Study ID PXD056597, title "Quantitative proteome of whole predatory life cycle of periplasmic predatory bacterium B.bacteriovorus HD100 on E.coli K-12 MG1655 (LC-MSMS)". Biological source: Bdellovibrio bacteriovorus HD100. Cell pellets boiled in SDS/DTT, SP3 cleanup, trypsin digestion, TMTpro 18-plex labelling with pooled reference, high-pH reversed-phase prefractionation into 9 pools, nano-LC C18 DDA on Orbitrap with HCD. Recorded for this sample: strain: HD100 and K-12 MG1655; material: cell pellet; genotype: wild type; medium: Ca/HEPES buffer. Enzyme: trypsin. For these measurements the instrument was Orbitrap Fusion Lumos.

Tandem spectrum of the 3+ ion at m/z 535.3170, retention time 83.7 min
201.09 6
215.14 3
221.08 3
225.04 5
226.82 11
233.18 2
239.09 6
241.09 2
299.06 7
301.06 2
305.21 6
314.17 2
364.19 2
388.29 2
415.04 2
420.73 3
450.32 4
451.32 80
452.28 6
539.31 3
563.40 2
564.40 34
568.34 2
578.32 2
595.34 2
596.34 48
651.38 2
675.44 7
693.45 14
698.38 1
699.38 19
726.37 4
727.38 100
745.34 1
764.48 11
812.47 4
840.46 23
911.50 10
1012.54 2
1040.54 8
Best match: (+304.21)-FSGMLAEIK(+304.21)
Reliability: 99%
Alternatives: none found
PTMs: a TMTpro tag on the N-terminus and a TMTpro tag on K9
Elemental formula: C61[13C]14H124N12[15N]4O19S
Precursor mass error: -0.5 ppm
Intensity explained: 86%
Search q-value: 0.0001
Protein's organism: Bdellovibrio bacteriovorus
Measured neutral mass: 1602.929 Da
Residues whose order the peaks leave open: none
Ions assigned:
451.32  y1
564.40  y2
693.45  y3
764.48  y4
452.28  b1
539.31  b2
596.34  b3
727.38  b4
840.46  b5
911.50  b6
1040.54  b7
675.44  y3-H2O
578.32  b3-H2O
568.34  a3
699.38  a4
812.47  a5
1012.54  a7
201.09  internal AE
314.17  internal LAE
305.21  cleaved tag